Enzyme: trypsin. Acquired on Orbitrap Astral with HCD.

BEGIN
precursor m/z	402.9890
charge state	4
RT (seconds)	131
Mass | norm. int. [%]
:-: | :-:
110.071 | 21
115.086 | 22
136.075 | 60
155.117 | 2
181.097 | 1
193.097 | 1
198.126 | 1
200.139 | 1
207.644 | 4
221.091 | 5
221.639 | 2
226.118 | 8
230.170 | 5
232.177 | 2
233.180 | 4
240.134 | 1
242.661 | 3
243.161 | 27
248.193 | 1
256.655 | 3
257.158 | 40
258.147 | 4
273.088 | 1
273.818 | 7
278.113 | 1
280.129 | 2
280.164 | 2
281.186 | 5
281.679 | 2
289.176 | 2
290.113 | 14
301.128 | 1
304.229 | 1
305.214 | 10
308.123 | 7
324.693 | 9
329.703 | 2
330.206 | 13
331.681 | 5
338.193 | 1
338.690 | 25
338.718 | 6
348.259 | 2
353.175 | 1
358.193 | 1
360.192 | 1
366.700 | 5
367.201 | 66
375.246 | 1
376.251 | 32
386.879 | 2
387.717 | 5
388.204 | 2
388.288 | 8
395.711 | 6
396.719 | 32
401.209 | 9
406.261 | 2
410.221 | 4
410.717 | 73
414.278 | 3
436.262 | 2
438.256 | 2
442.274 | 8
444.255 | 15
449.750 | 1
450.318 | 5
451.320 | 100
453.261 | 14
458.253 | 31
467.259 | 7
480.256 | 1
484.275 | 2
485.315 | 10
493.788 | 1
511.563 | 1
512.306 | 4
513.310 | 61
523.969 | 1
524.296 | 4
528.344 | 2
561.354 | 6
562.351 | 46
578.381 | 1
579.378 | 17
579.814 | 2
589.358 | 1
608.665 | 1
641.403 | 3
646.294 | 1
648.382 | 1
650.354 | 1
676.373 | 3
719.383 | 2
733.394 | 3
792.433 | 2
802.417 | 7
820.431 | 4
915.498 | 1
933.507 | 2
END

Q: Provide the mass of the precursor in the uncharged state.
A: With 1.00728 as the proton mass, (m/z − 1.00728) × 4 = 1607.927 Da.

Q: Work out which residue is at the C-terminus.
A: The residue is lysine (K).

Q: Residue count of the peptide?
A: Peptide length = 9 residues.

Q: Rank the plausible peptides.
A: [+304.2071]-AHYGSLPQK[+304.2071]
Match confidence: secure

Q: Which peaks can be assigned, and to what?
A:
451.320  y1
579.378  y2
338.718  y3 2+
376.251  b1
513.310  b2
257.158  b2 2+
676.373  b3
338.690  b3 2+
733.394  b4
367.201  b4 2+
820.431  b5
410.717  b5 2+
933.507  b6
467.259  b6 2+
579.814  b8 2+
562.351  y2-NH3
281.679  y2-NH3 2+
330.206  y3-NH3 2+
358.193  b4-H2O 2+
802.417  b5-H2O
915.498  b6-H2O
458.253  b6-H2O 2+
348.259  a1
485.315  a2
648.382  a3
792.433  a5
193.097  int YG-CO
221.091  int YG
226.118  int PQ
240.134  int GSL-H2O
258.147  int GSL
290.113  int YGS-H2O
301.128  int HY
308.123  int YGS
110.071  imm H
136.075  imm Y
305.214  cleaved tag

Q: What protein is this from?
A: Myelin basic protein (MBP, P02686), residues 201 to 209.

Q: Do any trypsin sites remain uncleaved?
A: No.

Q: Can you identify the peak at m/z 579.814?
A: m/z 579.814 is b8 2+: the first 8 residues (AHYGSLPQ), charge 2+.